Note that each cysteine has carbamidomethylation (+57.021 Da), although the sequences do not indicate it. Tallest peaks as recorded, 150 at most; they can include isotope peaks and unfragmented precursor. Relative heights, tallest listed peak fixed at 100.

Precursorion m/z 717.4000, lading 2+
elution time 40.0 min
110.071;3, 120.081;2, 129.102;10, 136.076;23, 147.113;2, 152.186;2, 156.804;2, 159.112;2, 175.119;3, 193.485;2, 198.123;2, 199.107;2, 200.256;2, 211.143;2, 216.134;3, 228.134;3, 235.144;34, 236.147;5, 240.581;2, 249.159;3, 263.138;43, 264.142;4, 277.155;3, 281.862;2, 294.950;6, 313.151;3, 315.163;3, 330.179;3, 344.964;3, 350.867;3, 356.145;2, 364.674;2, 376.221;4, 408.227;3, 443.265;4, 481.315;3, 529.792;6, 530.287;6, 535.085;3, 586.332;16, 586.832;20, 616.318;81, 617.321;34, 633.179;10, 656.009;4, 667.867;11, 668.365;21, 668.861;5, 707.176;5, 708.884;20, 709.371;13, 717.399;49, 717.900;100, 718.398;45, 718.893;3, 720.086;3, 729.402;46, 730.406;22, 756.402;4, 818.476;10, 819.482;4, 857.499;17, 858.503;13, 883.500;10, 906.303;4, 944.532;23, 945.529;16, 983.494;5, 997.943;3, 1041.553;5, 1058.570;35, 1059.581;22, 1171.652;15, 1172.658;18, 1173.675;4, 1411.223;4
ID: VYLNSKLPSWAR
Match probability: 0.99
Elemental formula: C67H104N18O17; Theoretical neutral mass: 1432.7827 Da; Intensity explained: 66%; Bond coverage: 8 of 11; Source protein: Cytoplasmic phosphatidylinositol transfer protein 1 (PITPNC1, Q9UKF7); Protein positions: 62-73; Species: Homo sapiens; Precursor neutral mass: 1432.785 Da
Assigned peaks: 616.32 y5, 717.40 parent++, 729.40 y6, 263.14 b2, 1058.57 y9, 235.14 a2, 617.32 y5 isotope, 944.53 y8, 136.08 immonium Y, 1059.58 y9 isotope, 730.41 y6 isotope, 708.88 parent-NH3++, 586.83 y10++ isotope, 1172.66 y10 isotope, 857.50 y7, 945.53 y8 isotope, 586.33 y10++, 1171.65 y10, 858.50 y7 isotope, 667.87 y11++, 818.48 b7, 529.79 y9++, 1041.55 y9-NH3, 236.15 a2 isotope, 264.14 b2 isotope, 376.22 b3, 819.48 b7 isotope, 228.13 internal LN, 175.12 y1, 330.18 internal NSK, 216.13 internal SK, 249.16 internal YL-CO, 315.16 internal LNS, 277.16 internal YL, 198.12 internal SK-H2O, 211.14 internal LP

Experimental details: Sample source (organism): Homo sapiens. Protease: trypsin. Fragmentation = HCD.